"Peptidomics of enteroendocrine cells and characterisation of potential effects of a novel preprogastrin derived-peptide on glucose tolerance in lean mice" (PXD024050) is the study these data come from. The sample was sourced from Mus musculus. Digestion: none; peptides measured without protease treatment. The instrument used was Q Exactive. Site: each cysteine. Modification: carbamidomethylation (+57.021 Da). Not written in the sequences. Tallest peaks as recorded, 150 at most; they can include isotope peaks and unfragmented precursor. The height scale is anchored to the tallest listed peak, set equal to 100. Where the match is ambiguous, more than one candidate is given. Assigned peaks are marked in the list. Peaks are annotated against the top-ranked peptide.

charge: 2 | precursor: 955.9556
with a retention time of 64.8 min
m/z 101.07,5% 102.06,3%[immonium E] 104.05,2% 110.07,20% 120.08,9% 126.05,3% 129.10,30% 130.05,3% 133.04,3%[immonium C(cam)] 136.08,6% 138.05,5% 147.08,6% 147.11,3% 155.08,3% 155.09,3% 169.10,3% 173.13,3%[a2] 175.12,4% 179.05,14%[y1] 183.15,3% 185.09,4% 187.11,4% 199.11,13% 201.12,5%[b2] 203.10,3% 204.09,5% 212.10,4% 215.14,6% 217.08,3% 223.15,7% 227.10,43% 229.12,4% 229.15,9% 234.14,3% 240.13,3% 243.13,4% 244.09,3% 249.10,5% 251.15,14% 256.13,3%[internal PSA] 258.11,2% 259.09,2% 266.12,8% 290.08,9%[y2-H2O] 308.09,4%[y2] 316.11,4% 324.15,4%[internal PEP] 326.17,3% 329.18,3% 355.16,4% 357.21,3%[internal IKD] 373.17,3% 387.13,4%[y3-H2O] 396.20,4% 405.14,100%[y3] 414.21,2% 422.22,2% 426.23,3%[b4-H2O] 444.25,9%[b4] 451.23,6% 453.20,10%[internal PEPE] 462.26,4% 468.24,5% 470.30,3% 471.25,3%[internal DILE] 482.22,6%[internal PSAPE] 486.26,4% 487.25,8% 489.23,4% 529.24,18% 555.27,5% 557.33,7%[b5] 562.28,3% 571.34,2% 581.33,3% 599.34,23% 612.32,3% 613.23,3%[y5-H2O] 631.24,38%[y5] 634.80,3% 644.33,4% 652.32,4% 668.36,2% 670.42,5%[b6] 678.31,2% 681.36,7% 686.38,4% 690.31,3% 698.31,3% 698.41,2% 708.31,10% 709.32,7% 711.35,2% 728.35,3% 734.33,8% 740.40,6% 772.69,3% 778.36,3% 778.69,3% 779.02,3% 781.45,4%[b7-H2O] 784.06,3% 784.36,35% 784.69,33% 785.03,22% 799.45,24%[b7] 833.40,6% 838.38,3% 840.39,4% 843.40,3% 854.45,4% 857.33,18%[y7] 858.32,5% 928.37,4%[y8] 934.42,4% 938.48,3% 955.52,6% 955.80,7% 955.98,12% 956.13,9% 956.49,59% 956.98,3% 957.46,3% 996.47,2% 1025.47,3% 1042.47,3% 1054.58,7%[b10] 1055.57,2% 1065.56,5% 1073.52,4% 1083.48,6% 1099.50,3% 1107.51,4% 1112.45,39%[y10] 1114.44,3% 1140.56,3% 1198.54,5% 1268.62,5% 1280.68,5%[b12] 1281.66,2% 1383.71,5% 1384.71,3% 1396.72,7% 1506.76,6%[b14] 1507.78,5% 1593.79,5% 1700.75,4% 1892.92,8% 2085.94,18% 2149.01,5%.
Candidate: SIKDILEPSAPEPEPEC (almost certain)
Elemental formula: C82H131N19O31S; Calculated monoisotopic mass: 1909.8979 Da; Mass error: -0.7 ppm; Protein: Gasdermin-D (Gsdmd, Q9D8T2); Taxon: Mus musculus; Observed mass: 1909.897 Da